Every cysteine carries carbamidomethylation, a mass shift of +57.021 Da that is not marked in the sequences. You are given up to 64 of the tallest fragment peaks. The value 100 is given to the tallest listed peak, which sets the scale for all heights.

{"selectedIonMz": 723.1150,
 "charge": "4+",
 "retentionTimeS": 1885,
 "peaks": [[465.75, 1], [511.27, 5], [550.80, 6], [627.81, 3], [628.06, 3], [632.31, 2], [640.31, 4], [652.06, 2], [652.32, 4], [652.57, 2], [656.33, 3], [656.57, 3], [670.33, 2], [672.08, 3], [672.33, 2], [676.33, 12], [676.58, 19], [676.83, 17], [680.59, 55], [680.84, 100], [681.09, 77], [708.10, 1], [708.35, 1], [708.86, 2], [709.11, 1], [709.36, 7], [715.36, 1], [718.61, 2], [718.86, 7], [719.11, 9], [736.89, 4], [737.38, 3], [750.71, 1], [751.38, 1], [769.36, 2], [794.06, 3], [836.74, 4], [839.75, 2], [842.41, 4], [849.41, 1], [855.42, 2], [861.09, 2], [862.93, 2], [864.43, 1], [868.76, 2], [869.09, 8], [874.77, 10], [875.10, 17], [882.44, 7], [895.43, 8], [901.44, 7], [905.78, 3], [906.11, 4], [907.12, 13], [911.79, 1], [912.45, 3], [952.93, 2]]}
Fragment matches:
511.27: y4
640.31: y5
769.36: y6
882.44: y7
709.36: y11++
895.43: y14++
952.93: y15++
842.41: y21+++
874.77: y22+++
656.33: y22++++
907.12: y23+++
680.59: y23++++
708.86: y24++++
550.80: b11++
736.89: b14++
750.71: b20+++
905.78: b24+++
864.43: y7-H2O
632.31: y10-NH3++
718.61: prec-H2O++++
718.86: prec-NH3++++
656.57: y22++++ M+1
680.84: y23++++ M+1
681.09: y23++++ M+2
709.11: y24++++ M+1
719.11: prec-NH3++++ M+1
875.10: y22+++ M+1
Sequence: GLPPPPRGGRDWGEHNQRLEEHQAR (good, 90%)
PTMs: none | Precursor mass error: +0.6 ppm | Intensity explained: 75% | Backbone bonds with an ion: 12 of 24 | Protein match: Scaffold attachment factor B2 (SAFB2, Q14151) | Location: 836-860 | Neutral mass: 2888.431 Da | Order not shown by the fragments: P5-R10, W12-E14, H15-R18, H22-A24

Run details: The sample under study is from Homo sapiens. Recorded for this sample: strain: U2OS; treatment: hydroxyurea; time: 2 h; extract: His10-SUMO-2 conjugate purification (denaturing). Proteins were proteolysed with trypsin. The data were collected using HCD fragmentation.